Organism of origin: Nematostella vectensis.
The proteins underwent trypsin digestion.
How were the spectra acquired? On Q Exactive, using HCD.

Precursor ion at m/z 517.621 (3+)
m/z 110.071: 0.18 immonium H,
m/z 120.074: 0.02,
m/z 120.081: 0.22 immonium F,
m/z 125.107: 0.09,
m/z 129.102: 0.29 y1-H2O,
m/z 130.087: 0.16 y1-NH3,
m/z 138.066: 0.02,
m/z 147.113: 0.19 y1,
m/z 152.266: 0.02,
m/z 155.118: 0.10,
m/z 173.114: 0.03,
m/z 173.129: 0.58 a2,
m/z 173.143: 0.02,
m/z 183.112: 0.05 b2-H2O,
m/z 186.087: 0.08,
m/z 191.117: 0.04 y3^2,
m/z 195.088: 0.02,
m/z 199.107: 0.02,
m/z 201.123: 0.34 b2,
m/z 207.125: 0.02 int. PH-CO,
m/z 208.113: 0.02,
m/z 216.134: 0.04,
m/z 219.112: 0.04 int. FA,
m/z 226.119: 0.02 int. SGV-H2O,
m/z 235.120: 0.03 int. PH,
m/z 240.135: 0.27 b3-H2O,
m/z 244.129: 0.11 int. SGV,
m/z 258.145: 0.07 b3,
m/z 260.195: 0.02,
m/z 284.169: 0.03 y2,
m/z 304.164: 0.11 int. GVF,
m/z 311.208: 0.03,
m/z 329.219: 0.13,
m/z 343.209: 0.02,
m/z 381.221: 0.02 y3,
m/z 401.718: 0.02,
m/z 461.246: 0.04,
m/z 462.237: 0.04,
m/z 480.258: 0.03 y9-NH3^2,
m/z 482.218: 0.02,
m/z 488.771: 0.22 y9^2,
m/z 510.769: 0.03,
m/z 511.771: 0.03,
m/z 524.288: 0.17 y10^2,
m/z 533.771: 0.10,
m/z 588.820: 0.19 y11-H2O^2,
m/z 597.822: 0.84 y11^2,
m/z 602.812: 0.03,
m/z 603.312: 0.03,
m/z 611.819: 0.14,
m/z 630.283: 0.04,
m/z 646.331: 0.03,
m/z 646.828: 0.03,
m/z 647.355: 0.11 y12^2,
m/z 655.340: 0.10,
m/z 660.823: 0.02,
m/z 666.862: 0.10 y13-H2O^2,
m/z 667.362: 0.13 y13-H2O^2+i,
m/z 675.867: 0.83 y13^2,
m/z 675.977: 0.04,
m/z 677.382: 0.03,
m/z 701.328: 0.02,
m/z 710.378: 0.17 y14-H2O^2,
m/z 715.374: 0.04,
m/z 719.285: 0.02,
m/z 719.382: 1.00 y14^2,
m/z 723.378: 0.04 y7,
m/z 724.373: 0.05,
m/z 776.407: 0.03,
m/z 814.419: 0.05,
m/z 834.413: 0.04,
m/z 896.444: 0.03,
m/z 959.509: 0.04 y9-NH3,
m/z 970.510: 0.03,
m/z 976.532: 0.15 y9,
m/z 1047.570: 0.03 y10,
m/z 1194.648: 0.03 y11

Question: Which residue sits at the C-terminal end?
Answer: K, that is, lysine.

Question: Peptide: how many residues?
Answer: 15 residues.

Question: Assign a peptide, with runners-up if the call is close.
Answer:
* LSGVFAPRPSTGPHK | 0.99